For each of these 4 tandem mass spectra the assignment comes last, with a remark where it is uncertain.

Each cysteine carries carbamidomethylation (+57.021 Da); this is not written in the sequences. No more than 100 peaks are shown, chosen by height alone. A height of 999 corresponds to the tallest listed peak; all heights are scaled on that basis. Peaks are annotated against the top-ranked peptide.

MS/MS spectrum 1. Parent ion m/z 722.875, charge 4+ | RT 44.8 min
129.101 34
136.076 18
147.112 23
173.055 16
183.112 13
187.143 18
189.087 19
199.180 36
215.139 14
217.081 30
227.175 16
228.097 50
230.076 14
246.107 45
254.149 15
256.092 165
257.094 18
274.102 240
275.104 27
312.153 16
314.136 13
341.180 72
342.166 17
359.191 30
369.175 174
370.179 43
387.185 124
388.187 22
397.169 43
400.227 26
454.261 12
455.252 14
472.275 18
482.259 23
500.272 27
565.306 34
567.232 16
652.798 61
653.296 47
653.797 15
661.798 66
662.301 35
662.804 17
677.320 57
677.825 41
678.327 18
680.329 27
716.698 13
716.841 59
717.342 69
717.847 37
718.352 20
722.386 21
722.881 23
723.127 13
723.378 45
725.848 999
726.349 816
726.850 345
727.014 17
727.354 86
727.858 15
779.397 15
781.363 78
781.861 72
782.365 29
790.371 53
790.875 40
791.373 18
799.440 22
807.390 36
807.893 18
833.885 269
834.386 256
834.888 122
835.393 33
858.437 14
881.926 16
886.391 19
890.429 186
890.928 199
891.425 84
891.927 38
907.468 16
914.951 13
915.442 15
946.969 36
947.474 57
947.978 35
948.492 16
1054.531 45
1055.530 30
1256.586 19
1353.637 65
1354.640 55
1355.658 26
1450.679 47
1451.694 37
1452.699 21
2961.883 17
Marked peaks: y1-H2O = 129.101, immonium Y = 136.076, y1 = 147.112, y7^2 = 400.227, y7 = 799.440, y15^2 = 807.390, y15^2+i = 807.893, y17^2 = 914.951, y12-NH3 = 1256.586
Candidate peptides:
1. KINILDSYLNTPDKGNSDTPLHFASK (prob. 60%)

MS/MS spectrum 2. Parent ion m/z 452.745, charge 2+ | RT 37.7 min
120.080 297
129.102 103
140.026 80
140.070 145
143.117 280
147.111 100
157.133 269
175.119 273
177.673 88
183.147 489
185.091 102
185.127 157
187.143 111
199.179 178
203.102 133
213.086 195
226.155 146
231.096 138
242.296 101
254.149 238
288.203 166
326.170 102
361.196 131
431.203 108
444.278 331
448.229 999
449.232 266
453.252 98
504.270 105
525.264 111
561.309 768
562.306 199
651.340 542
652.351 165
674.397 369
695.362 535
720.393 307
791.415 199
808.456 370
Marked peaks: y1 = 175.119, a2 = 203.102, b2-H2O = 213.086, b2 = 231.096, b3-H2O = 326.170, y2 = 361.196, y3-NH3 = 431.203, y3 = 448.229, y3+i = 449.232, y4 = 561.309, y5 = 674.397
Candidate peptides:
1. ETIISWR (prob. 90%)
Formula: C41H65N11O12
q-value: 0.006
Protein match: Nuclear pore complex protein 15 (npp-15, P34343)
Residues: 680-686
Stretches of unproven order: E1-T2

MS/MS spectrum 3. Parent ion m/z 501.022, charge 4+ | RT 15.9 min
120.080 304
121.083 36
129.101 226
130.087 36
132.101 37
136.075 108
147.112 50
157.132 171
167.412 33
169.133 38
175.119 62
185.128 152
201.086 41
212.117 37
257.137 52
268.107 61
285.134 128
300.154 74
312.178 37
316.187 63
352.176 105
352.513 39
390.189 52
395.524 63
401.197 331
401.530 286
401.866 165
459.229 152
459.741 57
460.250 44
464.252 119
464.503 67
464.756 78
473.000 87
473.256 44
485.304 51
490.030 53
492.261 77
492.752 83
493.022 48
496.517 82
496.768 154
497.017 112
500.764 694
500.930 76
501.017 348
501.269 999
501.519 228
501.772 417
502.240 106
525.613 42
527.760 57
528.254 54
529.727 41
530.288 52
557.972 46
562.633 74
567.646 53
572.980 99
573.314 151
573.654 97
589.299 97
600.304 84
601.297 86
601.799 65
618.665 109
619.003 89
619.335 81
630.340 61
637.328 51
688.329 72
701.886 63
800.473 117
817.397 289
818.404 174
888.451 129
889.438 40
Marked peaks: -
Candidate peptides: unknown

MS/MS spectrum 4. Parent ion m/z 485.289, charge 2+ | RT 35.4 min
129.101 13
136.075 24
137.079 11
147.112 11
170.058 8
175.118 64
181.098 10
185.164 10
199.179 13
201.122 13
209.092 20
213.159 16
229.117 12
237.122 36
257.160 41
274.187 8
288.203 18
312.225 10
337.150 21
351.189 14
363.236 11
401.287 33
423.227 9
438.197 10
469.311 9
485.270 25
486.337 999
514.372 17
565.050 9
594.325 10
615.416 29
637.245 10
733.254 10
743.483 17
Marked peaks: y1 = 175.118, b2-H2O = 209.092, y2 = 288.203, b3-H2O = 337.150, y6-H2O^2 = 363.236, y3 = 401.287, b4-H2O = 438.197, y4 = 514.372, y5 = 615.416, y6 = 743.483
Candidate peptides:
1. EPQTLLLR (prob. 98%)
Formula: C43H76N12O13
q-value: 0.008
Protein match: Sphingomyelin phosphodiesterase 4 (CELE_R05D11.9, Q95ZR2)
Residues: 348-355
Stretches of unproven order: E1-P2

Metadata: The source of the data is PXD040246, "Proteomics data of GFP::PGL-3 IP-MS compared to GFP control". Source organism: Caenorhabditis elegans. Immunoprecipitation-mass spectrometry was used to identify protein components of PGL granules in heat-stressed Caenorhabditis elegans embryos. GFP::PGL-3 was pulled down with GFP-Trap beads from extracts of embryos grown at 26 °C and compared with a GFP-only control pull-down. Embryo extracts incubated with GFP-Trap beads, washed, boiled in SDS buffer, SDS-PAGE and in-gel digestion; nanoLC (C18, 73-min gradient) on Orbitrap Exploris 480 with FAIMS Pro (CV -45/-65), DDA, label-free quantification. Experimental condition: material: embryos; treatment: heat stress (26 °C); extract: GFP-Trap immunoprecipitation. Protein cleavage by trypsin. Fragmentation was carried out by HCD, with Orbitrap Exploris 480 as the instrument.